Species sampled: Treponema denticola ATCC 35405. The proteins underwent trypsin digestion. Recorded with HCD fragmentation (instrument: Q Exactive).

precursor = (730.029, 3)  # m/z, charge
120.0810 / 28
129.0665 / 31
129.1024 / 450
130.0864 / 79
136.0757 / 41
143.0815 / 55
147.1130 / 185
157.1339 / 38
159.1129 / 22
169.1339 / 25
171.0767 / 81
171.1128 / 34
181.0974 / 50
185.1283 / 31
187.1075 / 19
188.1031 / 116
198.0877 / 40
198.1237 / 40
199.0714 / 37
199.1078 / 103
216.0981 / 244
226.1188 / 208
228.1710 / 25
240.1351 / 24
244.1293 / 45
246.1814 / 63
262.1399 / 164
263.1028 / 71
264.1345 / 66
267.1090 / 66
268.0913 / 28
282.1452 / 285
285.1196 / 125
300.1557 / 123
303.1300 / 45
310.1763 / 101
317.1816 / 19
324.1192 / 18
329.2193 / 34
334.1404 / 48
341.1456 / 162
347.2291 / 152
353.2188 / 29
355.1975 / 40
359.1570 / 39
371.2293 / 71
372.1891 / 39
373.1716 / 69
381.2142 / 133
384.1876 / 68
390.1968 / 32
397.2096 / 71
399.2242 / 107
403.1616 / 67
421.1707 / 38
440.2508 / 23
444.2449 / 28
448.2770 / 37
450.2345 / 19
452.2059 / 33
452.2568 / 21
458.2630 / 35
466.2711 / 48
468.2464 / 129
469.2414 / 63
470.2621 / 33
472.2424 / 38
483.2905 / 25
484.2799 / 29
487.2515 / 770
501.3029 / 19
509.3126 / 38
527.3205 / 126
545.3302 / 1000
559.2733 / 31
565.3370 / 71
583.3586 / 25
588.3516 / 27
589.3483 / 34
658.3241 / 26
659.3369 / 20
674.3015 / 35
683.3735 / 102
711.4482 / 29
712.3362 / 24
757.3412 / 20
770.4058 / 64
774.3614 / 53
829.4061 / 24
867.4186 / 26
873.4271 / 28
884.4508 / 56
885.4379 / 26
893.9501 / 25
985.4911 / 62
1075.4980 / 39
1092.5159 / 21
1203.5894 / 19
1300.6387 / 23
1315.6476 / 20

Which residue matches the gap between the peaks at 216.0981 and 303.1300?
A residue mass of 87.0320, that of serine (S), matches the observed gap of 87.0319.

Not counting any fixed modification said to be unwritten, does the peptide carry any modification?
No, none to report.

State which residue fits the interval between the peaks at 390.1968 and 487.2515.
Gap: 97.0547 | Match: proline (P) | Residue mass: 97.0528

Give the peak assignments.
y1 +K at 147.1130; y2 +D at 262.1399; y3 +Q at 390.1968; y4 +P at 487.2515; y4++ at 244.1293; y6 +PV at 683.3735; y7 +S at 770.4058; y8 +N at 884.4508; y9 +T at 985.4911; y12 +SDK at 1315.6476; y12++ at 658.3241; y16++ at 893.9501; b2 +NT at 216.0981; b3 +S at 303.1300; b6 +VKE at 659.3369; b7 +D at 774.3614; b8 +V at 873.4271; b10 +SD at 1075.4980; b11 +K at 1203.5894; y1-H2O at 129.1024; y1-NH3 at 130.0864; y3-H2O at 372.1891; y3-NH3 at 373.1716; y4-H2O at 469.2414; y8-NH3 at 867.4186; y16-NH3++ at 885.4379; b2-H2O at 198.0877; b2-NH3 at 199.0714; b3-H2O at 285.1196; b4-H2O at 384.1876; b7-NH3 at 757.3412; a2 at 188.1031; int PQD at 341.1456; int SPVP at 381.2142; int SVKE at 444.2449; int VKED at 472.2424

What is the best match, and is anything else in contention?
NTSVKEDVSDKTNSPVPQDK (99%)

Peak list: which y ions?
y1, y2, y3, y4, y6, y7, y8, y9, y12 and y16.

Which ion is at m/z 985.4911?
That's y9 at m/z 985.4911, in other words the last 9 residues (TNSPVPQDK), charge 1+.